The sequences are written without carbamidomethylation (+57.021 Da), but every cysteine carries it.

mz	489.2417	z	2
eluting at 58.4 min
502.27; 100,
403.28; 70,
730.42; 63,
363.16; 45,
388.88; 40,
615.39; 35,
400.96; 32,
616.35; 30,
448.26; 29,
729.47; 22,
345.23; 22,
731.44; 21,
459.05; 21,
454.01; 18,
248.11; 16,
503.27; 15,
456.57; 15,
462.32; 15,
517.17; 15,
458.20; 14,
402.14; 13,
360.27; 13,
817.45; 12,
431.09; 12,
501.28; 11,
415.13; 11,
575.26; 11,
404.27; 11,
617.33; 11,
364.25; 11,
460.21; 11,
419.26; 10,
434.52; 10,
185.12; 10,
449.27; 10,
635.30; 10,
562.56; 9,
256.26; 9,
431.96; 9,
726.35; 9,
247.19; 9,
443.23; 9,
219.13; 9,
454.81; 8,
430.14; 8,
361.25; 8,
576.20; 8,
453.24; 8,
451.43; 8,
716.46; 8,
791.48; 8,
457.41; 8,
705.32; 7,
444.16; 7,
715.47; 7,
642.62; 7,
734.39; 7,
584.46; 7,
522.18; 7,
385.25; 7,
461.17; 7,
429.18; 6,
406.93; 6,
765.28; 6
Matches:
1. CSDIVFAR[Label:13C(6)15N(4)] [confident, 99%]
Mods: a heavy SILAC label on R8 | Molecular formula: C35[13C]6H66N8[15N]4O13S | Explained intensity: 45% | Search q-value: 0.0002 | Species: Homo sapiens
Fragment matches: 185.12 -> y1; 248.11 -> b2; 256.26 -> y2; 363.16 -> b3; 364.25 -> b3 13C; 385.25 -> y3-18; 403.28 -> y3; 404.27 -> y3 13C; 458.20 -> b4-18; 502.27 -> y4; 503.27 -> y4 13C; 575.26 -> b5; 615.39 -> y5; 705.32 -> b6-17; 730.42 -> y6; 731.44 -> y6 13C; 765.28 -> a7; 817.45 -> y7

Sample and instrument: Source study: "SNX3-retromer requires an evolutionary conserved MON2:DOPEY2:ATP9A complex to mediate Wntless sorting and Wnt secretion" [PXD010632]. Sampled organism(s): Homo sapiens. Protein digestion was performed with trypsin. Fragment spectra were generated by CID and measured on LTQ Orbitrap Velos. Fragment tolerance: 0.5 m/z.